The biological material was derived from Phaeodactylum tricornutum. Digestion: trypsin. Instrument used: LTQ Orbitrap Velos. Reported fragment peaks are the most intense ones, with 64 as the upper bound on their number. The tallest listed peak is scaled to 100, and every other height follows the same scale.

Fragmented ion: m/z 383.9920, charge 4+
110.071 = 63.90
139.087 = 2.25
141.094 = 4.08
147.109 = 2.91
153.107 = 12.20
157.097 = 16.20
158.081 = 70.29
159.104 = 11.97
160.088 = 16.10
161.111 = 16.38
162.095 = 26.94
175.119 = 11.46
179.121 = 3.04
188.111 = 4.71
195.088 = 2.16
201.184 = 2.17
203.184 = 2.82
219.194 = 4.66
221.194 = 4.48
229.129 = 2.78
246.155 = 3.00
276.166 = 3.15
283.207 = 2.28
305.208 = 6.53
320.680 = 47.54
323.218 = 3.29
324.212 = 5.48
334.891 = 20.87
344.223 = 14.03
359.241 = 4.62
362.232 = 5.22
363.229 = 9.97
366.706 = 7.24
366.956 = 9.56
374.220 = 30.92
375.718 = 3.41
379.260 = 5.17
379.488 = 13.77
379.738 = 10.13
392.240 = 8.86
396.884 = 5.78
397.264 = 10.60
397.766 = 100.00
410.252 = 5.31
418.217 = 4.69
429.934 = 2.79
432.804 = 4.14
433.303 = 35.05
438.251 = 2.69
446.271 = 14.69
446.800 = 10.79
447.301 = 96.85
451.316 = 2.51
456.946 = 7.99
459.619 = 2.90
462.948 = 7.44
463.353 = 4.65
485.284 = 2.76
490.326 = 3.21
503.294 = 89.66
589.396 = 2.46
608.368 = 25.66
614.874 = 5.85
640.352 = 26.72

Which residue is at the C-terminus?
Residue: arginine (R).

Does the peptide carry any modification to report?
Yes, specifically an iTRAQ 8-plex tag on the N-terminus and an iTRAQ 8-plex tag on K2.

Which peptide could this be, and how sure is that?
(itraq8)-GK(itraq8)VHGSLAR
Certainty: confident, 99%
Also possible: none

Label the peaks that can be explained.
397.766  b2 2+
447.301  b3 2+
503.294  y5
110.071  immonium H
320.680  y6 2+
640.352  y6
446.271  y4
344.223  b4 3+
379.488  p-H2O 4+
175.119  y1
379.738  p-NH3 4+
363.229  b5 3+
392.240  b6 3+
362.232  b1
359.241  y3
246.155  y2
429.934  b7 3+
229.129  y2-NH3
485.284  y5-H2O
195.088  int. HG